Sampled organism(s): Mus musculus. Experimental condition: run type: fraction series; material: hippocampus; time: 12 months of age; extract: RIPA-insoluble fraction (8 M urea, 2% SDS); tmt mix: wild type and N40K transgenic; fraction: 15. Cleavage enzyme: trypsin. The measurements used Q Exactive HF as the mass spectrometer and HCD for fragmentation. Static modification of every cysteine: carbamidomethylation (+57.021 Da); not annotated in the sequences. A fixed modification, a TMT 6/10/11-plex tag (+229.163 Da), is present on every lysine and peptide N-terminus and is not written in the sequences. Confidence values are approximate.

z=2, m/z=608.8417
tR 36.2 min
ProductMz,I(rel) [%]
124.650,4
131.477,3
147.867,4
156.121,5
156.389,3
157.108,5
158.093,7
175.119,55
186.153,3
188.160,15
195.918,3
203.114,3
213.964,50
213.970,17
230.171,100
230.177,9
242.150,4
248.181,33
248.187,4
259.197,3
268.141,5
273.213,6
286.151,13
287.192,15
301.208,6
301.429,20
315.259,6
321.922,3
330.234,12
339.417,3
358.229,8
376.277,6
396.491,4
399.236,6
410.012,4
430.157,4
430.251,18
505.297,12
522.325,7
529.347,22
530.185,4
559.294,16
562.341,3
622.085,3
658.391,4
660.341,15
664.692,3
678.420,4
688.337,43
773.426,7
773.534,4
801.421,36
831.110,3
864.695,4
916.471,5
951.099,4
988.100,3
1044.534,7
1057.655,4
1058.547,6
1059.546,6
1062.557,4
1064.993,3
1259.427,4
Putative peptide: AEEELLQR - very strong
PTMs: only the fixed ones
Formula: C49[13C]4H90N13[15N]O18
Error: +2.2 ppm
Cleavages seen: 6 of 7
Organism: Mus musculus
Neutral mass: 1215.669 Da
Stretches of unproven order: L6-Q7
Ion assignments:
- cleaved tag, 230.17
- y(1), 175.12
- b(4), 688.34
- b(5), 801.42
- y(4), 529.35
- b(2), 430.25
- b(3), 559.29
- a(4), 660.34
- y(2)-NH3, 286.15
- y(1)-NH3, 158.09
- a(5), 773.43
- y(3)-NH3, 399.24
- a(1), 273.21
- b(1), 301.21
- y(7), 916.47
- y(1)-H2O, 157.11
- y(5), 658.39